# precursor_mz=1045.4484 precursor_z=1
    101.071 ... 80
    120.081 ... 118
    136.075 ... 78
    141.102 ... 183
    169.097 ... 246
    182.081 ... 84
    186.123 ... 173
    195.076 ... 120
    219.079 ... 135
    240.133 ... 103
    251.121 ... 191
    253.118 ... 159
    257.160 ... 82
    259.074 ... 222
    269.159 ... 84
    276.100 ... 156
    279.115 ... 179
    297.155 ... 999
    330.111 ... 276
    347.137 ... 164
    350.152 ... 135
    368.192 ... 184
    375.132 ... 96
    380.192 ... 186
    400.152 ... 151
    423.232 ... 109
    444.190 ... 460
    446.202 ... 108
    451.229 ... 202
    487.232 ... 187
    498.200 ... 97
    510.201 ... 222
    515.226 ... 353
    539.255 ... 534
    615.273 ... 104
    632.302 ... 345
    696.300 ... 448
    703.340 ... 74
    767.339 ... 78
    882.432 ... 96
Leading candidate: FMAPAQM(+15.99)AY
Match probability: 99%
Next best: none found
Modified residues: oxidation on M7
Chemical formula: C47H68N10O13S2
Precursor error: +0.2 ppm
Share of listed intensity explained: 58%
From protein: Stromal membrane-associated protein 2 (SMAP2, Q8WU79)
Stretches of unproven order: F1-M2, P4-Q6
Explained peaks:
m/z 297.155: PAQ internal
m/z 444.190: PAQM(+15.99) internal
m/z 696.300: y6
m/z 515.226: PAQM(+15.99)A internal
m/z 632.302: y6-CH4SO
m/z 510.201: y4-H2O
m/z 251.121: a2
m/z 368.192: APAQ internal
m/z 279.115: b2
m/z 347.137: AQM(+15.99) internal
m/z 253.118: y2
m/z 400.152: y3
m/z 350.152: b3
m/z 120.081: imm. F
m/z 240.133: APA internal
m/z 182.081: y1
m/z 101.071: imm. Q
m/z 136.075: imm. Y
m/z 767.339: y7
m/z 703.340: y7-CH4SO

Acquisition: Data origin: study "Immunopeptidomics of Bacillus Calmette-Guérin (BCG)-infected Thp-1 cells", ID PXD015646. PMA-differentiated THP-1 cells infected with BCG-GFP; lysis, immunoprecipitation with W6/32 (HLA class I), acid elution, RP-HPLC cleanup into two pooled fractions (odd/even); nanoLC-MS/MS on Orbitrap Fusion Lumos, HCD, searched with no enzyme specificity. Sample details: organism: Homo sapiens infected with Mycobacterium bovis BCG; strain: THP-1; material: macrophage-like cells (PMA-differentiated); treatment: infection with BCG-GFP; extract: HLA class I-bound peptides (W6/32 immunoprecipitation); fraction: pooled even HPLC fractions. Which protease was used? None; the peptides were measured undigested. MS/MS acquired on Orbitrap Fusion Lumos.